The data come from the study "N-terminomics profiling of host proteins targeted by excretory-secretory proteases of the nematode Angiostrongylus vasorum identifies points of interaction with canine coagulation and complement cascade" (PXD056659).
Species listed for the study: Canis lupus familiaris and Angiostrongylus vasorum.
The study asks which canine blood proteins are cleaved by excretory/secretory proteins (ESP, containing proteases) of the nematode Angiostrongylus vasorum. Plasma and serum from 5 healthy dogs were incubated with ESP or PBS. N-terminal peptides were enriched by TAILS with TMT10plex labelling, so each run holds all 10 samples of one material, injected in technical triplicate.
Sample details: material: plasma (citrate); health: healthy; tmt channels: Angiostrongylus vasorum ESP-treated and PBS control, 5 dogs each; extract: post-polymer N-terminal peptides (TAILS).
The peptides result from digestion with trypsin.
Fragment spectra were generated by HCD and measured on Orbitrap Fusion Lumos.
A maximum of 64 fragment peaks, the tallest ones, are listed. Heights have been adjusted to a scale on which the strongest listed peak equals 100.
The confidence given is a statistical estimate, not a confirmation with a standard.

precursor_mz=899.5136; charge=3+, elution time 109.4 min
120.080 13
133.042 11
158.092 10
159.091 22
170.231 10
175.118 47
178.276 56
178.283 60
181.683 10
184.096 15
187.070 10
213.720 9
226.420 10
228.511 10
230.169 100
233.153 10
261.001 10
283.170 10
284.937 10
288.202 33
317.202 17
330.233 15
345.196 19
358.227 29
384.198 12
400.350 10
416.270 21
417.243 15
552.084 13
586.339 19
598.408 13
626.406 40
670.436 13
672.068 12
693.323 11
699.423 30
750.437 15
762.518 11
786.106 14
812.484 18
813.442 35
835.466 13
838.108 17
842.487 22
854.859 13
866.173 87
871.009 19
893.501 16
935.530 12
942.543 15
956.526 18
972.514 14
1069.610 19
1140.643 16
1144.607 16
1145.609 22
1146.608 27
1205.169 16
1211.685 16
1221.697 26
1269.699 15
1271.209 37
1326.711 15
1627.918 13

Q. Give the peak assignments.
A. 175.118 = y1 +R | 288.202 = y2 +L | 417.243 = y3 +E | 813.442 = y7 | 750.437 = y11 2+ | 1627.918 = y12 +Q | 871.009 = y13 2+ +L | 935.530 = y14 2+ +E | 358.227 = b1 +[TMT6plex]-Q | 586.339 = b2 +K[Succinyl] | 699.423 = b3 +L | 956.526 = b5 +QE | 1069.610 = b6 +L | 1326.711 = b8 +QE | 842.487 = b9 2+ +K[TMT6plex] | 942.543 = b11 2+ +LS | 1140.643 = b15 2+ | 1205.169 = b16 2+ +E | 158.092 = y1-NH3 | 330.233 = a1 | 893.501 = parent-H2O 3+ | 230.169 = whole tag

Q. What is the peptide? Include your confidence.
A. [TMT6plex]-QK[Succinyl]LQELQEK[TMT6plex]LSPLGEELR
Reliability: fairly confident, 90%
Could also be: none

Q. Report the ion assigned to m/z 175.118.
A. Peak m/z 175.118 -> y1: the last residue (R), charge 1+.